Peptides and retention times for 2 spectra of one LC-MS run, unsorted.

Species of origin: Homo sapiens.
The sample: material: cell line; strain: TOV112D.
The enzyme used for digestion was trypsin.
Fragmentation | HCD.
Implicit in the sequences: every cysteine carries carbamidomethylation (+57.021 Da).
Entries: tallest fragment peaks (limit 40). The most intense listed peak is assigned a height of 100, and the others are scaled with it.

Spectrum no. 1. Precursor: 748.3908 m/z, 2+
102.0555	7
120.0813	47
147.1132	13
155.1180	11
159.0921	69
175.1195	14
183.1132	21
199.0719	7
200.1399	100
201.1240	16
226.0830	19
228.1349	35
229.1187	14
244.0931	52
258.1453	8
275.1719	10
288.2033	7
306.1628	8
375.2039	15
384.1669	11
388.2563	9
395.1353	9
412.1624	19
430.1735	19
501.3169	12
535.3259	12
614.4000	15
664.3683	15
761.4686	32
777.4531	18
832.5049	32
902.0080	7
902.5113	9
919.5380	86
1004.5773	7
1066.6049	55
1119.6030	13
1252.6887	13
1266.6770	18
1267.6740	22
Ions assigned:
102.0555 → a1
120.0813 → Imm-F
159.0921 → Imm-W
175.1195 → y1
226.0830 → b2-H2O
244.0931 → b2
288.2033 → y2
412.1624 → b3-H2O
430.1735 → b3
501.3169 → y4
614.4000 → y5
761.4686 → y6
832.5049 → y7
902.5113 → y8-NH3
919.5380 → y8
1066.6049 → y9
1252.6887 → y10
Leading candidate: ENWFSAFLNVLR (99%)
Probable second peptide in the scan: NLFDNLIEFLQK, 2+, precursor 747.41. Ions: y1 147.1132, b2 228.1349, y2 275.1719, b3 375.2039, y3 388.2563, y4 535.3259, y5 664.3683, y6 777.4531, y8 1004.5773, y9 1119.6030, y10 1266.6770
RT: 247.4 min

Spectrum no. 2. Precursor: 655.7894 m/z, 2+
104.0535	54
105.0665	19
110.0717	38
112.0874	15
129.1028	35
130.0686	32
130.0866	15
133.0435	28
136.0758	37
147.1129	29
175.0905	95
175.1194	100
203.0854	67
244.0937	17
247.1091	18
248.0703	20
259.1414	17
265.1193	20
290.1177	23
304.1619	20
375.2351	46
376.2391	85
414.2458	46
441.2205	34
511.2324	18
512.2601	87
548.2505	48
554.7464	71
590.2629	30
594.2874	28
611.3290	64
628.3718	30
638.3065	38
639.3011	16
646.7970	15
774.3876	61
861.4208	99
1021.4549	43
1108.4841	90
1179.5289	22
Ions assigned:
104.0535 → Imm-M
110.0717 → Imm-H
112.0874 → Imm-R-NH3
133.0435 → Imm-C(cam)
136.0758 → Imm-Y
175.0905 → a2
175.1194 → y1
203.0854 → b2
248.0703 → int(SC)
290.1177 → b3
304.1619 → y2
441.2205 → y3
511.2324 → y8 2+
512.2601 → y4
554.7464 → y9 2+
590.2629 → y10 2+
611.3290 → y5
774.3876 → y6
861.4208 → y7
1021.4549 → y8
1108.4841 → y9
1179.5289 → y10
Leading candidate: MASCSYVAHER (99%)
RT: 36.7 min